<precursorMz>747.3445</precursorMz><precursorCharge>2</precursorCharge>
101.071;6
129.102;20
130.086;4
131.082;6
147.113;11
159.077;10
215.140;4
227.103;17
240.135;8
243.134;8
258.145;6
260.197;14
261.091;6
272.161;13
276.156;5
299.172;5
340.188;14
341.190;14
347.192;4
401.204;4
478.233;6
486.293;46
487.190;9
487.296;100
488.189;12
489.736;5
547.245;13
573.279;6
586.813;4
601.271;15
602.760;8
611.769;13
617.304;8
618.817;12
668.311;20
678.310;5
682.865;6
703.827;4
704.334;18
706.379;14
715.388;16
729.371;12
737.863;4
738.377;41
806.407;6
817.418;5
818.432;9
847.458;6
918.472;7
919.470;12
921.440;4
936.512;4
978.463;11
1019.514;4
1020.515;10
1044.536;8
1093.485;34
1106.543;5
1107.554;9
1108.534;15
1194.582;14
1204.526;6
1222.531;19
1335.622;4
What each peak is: 147.11 is y1, 276.16 is y2, 347.19 is y3, 478.23 is y4, 678.31 is y6, 806.41 is y7, 921.44 is y8, 978.46 is y9, 489.74 is y9 2+, 1093.49 is y10, 547.25 is y10 2+, 1222.53 is y11, 611.77 is y11 2+, 1335.62 is y12, 668.31 is y12 2+, 703.83 is y13 2+, 159.08 is b2, 272.16 is b3, 401.20 is b4, 129.10 is y1-H2O, 130.09 is y1-NH3, 258.15 is y2-H2O, 1204.53 is y11-H2O, 602.76 is y11-H2O 2+, 131.08 is a2
ID: SALEN[+0.9840]GDKAEMAEK
Posterior probability: 0.99
Close rivals: none in contention
Mods: deamidation on N5 | Formula: C60H100N16O26S | Intensity explained: 31% | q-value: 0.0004 | Protein match: CRM domain-containing protein (MMP0155, Q6M0W3) | Protein positions: 59-72 | Species: Methanococcus maripaludis

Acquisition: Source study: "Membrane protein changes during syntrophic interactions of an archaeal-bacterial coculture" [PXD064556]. Organisms in this study: Nitratidesulfovibrio vulgaris str. Hildenborough and Methanococcus maripaludis S2. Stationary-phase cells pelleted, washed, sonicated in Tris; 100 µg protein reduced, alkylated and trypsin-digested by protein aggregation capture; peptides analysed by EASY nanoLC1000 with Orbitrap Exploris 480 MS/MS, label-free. Recorded for this sample: treatment: monoculture; material: whole cells; medium: CCMA medium, anaerobic, 37 °C; time: stationary phase. The enzyme used for digestion was trypsin. The instrument in this experiment was Orbitrap Exploris 480; ions were fragmented by HCD.